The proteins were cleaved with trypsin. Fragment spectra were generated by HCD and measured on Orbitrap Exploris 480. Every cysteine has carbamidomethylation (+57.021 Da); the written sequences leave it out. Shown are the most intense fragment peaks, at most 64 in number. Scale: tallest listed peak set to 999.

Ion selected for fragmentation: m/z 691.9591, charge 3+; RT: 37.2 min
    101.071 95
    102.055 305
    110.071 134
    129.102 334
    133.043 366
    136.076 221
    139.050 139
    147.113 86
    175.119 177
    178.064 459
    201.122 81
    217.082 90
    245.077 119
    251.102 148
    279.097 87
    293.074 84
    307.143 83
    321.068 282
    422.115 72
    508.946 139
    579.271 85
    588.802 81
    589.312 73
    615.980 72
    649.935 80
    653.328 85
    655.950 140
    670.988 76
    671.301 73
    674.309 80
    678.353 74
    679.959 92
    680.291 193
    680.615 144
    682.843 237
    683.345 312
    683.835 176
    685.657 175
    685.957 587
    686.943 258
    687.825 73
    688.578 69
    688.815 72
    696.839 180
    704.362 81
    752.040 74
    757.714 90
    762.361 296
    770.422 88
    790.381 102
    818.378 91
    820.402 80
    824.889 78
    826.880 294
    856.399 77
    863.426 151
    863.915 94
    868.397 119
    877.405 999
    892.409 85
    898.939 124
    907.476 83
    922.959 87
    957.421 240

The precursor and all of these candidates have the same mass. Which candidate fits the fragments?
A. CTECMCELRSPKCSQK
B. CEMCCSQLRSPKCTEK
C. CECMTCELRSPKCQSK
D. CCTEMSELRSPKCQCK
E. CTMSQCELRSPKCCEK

Candidate D, CCTEMSELRSPKCQCK. Looking at matched b and y ions, we get 4 for A, 2 for B, 3 for C, 11 for D and 2 for E.

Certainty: very strong
What each peak is:
| m/z | ion |
|---|---|
| 101.071 | immonium Q |
| 102.055 | immonium E |
| 129.102 | y1-H2O |
| 133.043 | a1 |
| 147.113 | y1 |
| 293.074 | a2 |
| 307.143 | y2 |
| 321.068 | b2 |
| 422.115 | b3 |
| 588.802 | y9++ |
| 653.328 | y10++ |
| 685.957 | precursor-H2O+++ |
| 696.839 | y11++ |
| 762.361 | y12++ |
| 826.880 | y13++ |
| 868.397 | y14-H2O++ |
| 877.405 | y14++ |
| 957.421 | y15++ |